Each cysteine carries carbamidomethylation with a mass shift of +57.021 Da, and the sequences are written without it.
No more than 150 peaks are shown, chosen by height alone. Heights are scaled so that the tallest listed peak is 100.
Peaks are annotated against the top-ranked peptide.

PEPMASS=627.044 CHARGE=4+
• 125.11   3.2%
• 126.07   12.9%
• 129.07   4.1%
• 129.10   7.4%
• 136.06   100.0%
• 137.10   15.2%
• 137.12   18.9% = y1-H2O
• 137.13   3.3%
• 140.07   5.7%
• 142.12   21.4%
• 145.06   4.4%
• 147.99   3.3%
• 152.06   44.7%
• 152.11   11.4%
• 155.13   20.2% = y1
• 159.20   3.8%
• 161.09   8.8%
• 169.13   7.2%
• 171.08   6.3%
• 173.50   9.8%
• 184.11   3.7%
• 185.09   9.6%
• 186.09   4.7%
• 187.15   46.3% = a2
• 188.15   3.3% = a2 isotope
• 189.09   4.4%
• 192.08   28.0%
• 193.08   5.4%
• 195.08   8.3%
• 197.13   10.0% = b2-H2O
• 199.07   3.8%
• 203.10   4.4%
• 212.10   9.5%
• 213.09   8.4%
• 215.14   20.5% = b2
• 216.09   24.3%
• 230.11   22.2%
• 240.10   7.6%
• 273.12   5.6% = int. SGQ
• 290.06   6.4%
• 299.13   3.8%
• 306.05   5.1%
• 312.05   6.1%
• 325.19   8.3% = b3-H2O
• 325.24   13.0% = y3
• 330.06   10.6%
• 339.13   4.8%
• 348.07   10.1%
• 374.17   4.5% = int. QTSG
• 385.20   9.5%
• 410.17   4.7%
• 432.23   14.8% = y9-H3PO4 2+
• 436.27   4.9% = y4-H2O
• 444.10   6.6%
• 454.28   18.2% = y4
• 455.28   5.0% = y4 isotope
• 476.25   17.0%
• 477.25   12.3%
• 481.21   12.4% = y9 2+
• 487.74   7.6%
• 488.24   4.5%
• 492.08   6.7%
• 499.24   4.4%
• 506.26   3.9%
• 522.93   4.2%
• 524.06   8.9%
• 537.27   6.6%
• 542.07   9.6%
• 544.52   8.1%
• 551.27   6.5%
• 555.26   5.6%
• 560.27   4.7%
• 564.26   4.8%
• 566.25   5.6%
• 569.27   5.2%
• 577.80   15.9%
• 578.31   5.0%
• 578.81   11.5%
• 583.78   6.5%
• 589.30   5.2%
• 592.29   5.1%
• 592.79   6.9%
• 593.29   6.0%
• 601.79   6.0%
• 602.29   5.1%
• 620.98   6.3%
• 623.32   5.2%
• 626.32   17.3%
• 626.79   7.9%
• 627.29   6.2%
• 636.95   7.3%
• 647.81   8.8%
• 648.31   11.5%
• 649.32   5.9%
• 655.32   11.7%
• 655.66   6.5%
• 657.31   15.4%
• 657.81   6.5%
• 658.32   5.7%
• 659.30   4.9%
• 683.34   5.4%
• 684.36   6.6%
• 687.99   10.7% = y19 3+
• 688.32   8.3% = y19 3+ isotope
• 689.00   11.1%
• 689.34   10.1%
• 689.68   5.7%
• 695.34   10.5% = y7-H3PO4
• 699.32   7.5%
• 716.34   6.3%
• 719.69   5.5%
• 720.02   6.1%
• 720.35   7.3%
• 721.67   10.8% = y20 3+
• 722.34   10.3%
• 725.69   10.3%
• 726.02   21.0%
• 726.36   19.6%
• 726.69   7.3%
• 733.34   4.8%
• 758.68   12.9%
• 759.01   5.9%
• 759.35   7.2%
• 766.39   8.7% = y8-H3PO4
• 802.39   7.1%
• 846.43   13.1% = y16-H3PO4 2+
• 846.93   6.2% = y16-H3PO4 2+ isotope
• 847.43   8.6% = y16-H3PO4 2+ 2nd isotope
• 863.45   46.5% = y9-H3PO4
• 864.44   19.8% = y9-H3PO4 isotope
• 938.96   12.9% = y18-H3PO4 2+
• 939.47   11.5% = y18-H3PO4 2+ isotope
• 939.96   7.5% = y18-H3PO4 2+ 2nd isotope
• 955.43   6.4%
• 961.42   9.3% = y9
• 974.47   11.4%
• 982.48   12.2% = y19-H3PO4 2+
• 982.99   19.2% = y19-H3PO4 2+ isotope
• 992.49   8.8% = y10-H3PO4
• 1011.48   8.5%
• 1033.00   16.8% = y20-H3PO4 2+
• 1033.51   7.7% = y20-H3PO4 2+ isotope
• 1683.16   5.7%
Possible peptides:
1) LTQTSGQSTHTHK(+8)EPAS(ph)GDEGIK(+8) | 0.99
Modified residues: a heavy SILAC label on K13, phosphorylation on S17 and a heavy SILAC label on K23; Chemical formula: C87[13C]12H162N27[15N]4O42P; Calculated monoisotopic mass: 2504.1515 Da; Species: Homo sapiens; Observed mass: 2504.147 Da

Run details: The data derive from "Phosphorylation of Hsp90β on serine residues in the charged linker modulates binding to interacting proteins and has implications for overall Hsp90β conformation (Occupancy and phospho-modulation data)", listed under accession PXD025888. Sample source (organism): Homo sapiens. The instrument in this experiment was Orbitrap Fusion.